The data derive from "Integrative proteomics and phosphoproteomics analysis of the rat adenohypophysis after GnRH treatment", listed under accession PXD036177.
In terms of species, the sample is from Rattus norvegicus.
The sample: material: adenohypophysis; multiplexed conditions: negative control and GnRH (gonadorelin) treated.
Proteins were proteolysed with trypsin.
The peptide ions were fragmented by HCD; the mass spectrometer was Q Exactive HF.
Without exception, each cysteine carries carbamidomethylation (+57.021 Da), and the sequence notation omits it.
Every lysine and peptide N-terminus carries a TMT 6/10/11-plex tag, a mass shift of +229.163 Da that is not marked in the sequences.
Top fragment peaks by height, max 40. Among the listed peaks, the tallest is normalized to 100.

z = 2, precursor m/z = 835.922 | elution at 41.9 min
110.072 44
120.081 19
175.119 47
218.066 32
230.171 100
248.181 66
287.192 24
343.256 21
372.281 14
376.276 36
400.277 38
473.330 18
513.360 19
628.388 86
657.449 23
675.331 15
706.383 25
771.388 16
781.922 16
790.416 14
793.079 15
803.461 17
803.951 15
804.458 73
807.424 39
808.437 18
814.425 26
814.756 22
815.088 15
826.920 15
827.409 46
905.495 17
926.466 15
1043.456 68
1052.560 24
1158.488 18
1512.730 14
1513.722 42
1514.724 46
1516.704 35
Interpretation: GLIDYNFHCFR (high)
Modifications: only the fixed ones | Calculated mass: 1669.8238 Da | Backbone bonds with an ion: 8 of 10 | Neutral mass: 1669.829 Da
Annotated peaks:
mz,ion
175.12,y1
1043.46,y7
1158.49,y8
287.19,b1
400.28,b2
513.36,b3
628.39,b4
905.50,b6
1052.56,b7
675.33,b9 2+
372.28,a2
826.92,parent-H2O 2+
827.41,parent-NH3 2+
110.07,imm H
120.08,imm F
230.17,intact tag